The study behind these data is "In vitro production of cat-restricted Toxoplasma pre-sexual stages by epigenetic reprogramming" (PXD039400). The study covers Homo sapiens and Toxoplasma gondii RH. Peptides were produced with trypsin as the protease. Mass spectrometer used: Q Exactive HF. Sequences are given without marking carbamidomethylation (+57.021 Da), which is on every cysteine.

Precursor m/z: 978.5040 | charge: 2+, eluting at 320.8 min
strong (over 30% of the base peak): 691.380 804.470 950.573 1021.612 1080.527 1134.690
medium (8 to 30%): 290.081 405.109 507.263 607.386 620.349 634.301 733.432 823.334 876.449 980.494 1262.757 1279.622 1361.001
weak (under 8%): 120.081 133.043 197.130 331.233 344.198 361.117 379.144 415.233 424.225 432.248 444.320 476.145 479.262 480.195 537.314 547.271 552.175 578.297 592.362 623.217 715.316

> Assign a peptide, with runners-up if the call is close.
AFCEDAQLAPVFYLLAK
Match probability: 0.99

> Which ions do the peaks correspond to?
120.08 -> imm. F, 133.04 -> imm. C(cam), 197.13 -> internal PV, 290.08 -> internal CE, 331.23 -> y3, 344.20 -> internal PVF, 379.14 -> b3, 405.11 -> internal CED, 415.23 -> internal APVF, 424.23 -> internal FYL, 444.32 -> y4, 476.15 -> internal CEDA, 507.26 -> internal PVFY, 552.18 -> internal FCED, 607.39 -> y5, 620.35 -> internal PVFYL, 623.22 -> b5, 733.43 -> internal PVFYLL, 950.57 -> y8, 1021.61 -> y9, 1134.69 -> y10, 1262.76 -> y11